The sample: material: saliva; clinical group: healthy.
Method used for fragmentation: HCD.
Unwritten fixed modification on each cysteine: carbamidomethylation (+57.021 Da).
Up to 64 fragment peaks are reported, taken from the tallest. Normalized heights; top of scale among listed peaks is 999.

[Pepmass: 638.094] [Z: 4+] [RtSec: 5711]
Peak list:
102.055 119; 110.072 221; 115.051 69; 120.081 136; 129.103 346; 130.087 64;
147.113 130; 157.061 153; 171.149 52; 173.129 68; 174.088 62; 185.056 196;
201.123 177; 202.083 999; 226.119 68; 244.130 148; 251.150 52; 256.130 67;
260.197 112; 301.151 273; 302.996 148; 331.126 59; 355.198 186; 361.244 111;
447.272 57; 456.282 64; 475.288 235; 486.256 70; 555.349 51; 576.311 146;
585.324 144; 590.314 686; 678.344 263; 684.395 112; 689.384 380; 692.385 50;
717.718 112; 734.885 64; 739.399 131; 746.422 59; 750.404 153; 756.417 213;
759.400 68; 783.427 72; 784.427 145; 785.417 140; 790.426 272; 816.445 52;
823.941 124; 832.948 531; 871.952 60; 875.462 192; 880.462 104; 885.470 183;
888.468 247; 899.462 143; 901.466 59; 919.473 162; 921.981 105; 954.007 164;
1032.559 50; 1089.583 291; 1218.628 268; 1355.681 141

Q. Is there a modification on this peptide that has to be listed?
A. No.

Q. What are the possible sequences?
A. SNVVDKLEPVLHEGLETVDNTLK
Reliability: 99%

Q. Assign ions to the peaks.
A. 147.113 -> y1 | 260.197 -> y2 | 361.244 -> y3 | 475.288 -> y4 | 590.314 -> y5 | 689.384 -> y6 | 790.426 -> y7 | 919.473 -> y8 | 1032.559 -> y9 | 1089.583 -> y10 | 1218.628 -> y11 | 1355.681 -> y12 | 678.344 -> y12++ | 734.885 -> y13++ | 784.427 -> y14++ | 832.948 -> y15++ | 954.007 -> y17++ | 750.404 -> y20+++ | 783.427 -> y21+++ | 202.083 -> b2 | 301.151 -> b3 | 885.470 -> b8 | 759.400 -> b14++ | 880.462 -> b16++ | 129.103 -> y1-H2O | 130.087 -> y1-NH3 | 901.466 -> y8-H2O | 823.941 -> y15-H2O++ | 888.468 -> y16-H2O++ | 185.056 -> b2-NH3 | 739.399 -> b7-NH3 | 871.952 -> b16-NH3++ | 921.981 -> b17-H2O++ | 174.088 -> a2 | 173.129 -> internal TV-CO | 201.123 -> internal TV | 244.130 -> internal DK | 251.150 -> internal LH | 331.126 -> internal DNT | 447.272 -> internal PVLH | 456.282 -> internal VDKL | 486.256 -> internal DKLE | 576.311 -> internal PVLHE | 102.055 -> imm(E) | 110.072 -> imm(H)

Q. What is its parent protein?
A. BPI fold-containing family A member 2 (BPIFA2, Q96DR5), residues 30 to 52.

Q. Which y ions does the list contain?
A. y1, y2, y3, y4, y5, y6, y7, y8, y9, y10, y11, y12, y13, y14, y15, y17, y20 and y21.

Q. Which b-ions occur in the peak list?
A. b2, b3, b8, b14 and b16.